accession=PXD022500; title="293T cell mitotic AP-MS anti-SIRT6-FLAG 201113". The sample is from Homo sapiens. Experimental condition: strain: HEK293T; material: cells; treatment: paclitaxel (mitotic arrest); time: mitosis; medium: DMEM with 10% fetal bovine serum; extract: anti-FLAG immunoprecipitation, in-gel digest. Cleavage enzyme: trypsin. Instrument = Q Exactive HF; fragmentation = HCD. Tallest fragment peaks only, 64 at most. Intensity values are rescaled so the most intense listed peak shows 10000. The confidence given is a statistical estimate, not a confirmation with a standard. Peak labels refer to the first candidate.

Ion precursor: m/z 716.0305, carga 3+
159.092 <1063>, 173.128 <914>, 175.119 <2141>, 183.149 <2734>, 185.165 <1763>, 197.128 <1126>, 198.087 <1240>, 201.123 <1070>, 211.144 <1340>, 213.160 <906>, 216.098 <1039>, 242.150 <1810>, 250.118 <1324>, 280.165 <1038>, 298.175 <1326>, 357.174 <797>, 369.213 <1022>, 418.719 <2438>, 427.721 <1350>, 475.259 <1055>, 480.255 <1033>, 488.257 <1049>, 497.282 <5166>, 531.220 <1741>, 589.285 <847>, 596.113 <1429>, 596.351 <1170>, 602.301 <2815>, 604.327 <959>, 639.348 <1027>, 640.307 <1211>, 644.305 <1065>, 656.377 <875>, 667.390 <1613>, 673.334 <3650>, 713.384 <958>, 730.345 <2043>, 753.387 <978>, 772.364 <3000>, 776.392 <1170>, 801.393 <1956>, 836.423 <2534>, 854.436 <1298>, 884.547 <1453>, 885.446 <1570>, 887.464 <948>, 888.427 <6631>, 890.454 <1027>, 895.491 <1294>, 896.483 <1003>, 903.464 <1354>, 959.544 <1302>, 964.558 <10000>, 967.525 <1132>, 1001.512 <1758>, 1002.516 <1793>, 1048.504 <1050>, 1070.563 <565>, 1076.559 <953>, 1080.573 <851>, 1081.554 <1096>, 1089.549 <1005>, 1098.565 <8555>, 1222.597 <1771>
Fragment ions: 175.119: y1 +R; 488.257: y4 +ANQ; 602.301: y5 +N; 673.334: y6 +A; 801.393: y7 +Q; 888.427: y8 +S; 1001.512: y9 +I; 1098.565: y10 +P; 531.220: b5; 644.305: b6 +L; 772.364: b7 +Q; 885.446: b8 +I; 1048.504: b9 +Y; 280.165: int(PIS-18); 298.175: int(PIS); 1002.516: y9 isotope
Call: (carb)-IGMDALQIYPISQANANQR - likely